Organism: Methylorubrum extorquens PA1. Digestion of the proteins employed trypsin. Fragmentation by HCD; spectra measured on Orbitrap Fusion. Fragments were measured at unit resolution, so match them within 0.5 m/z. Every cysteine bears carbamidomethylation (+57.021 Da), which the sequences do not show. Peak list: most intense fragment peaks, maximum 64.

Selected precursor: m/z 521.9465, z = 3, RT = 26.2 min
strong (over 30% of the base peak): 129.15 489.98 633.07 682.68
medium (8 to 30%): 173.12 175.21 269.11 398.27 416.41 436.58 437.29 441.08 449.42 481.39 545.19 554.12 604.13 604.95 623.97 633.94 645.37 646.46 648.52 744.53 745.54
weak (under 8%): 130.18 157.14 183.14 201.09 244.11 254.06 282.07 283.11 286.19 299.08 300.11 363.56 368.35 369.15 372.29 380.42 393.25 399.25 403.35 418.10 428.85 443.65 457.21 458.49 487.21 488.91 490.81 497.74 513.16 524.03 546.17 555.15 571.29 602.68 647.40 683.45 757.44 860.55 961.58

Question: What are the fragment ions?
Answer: 489.98 (y9++) | 633.07 (y12++) | 682.68 (y13++) | 554.12 (y10++) | 623.97 (y12-H2O++) | 604.13 (y11++) | 175.21 (y1+) | 173.12 (a2+) | 201.09 (b2+) | 457.21 (y4-NH3+) | 282.07 (b3-H2O+) | 183.14 (b2-H2O+) | 571.29 (y5+) | 157.14 (y1-H2O+)

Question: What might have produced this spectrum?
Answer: EAVGTQPPGRPLGER (confident)

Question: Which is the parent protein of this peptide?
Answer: Uncharacterized protein (BK022_25330, A0A1S1P0F8), residues 9 to 23.

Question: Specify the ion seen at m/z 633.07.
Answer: For m/z 633.07, the assignment is y12++: the last 12 residues (GTQPPGRPLGER), charge 2+.